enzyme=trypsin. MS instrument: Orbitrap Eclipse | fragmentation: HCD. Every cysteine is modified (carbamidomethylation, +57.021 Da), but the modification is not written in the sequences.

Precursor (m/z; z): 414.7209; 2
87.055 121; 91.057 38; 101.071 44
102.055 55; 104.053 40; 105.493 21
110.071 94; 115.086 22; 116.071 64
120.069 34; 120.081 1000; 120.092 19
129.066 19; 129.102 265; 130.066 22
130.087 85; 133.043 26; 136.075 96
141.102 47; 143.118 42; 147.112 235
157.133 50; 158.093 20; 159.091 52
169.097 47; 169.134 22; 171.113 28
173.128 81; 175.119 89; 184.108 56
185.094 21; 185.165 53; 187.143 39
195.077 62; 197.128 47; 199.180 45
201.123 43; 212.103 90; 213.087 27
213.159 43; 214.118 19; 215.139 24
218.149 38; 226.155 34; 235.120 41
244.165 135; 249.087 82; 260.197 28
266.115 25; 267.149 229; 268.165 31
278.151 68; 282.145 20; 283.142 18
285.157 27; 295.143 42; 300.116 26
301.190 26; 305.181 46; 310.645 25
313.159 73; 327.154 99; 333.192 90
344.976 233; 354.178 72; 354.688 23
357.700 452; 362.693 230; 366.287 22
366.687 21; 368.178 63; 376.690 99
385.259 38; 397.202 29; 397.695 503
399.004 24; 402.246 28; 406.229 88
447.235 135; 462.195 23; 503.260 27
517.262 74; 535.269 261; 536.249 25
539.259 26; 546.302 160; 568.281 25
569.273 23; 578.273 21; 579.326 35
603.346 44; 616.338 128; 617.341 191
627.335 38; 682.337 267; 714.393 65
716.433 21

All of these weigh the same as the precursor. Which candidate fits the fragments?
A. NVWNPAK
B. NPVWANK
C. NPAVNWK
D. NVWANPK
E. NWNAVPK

NPAVNWK, candidate C. Matched b and y fragment ions: 6 for A, 7 for B, 10 for C, 6 for D and 5 for E.

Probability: 99%
Explained peaks: y1 147.112 | y2 333.192 | y3 447.235 | y4 546.302 | y5 617.341 | y6 714.393 | y6²⁺ 357.700 | b2 212.103 | b3 283.142 | b6 682.337 | y1-H2O 129.102 | y1-NH3 130.087 | b2-NH3 195.077 | b3-NH3 266.115 | a1 87.055 | a2 184.108 | internal-PAV 268.165 | internal-AVN 285.157 | imm(W) 159.091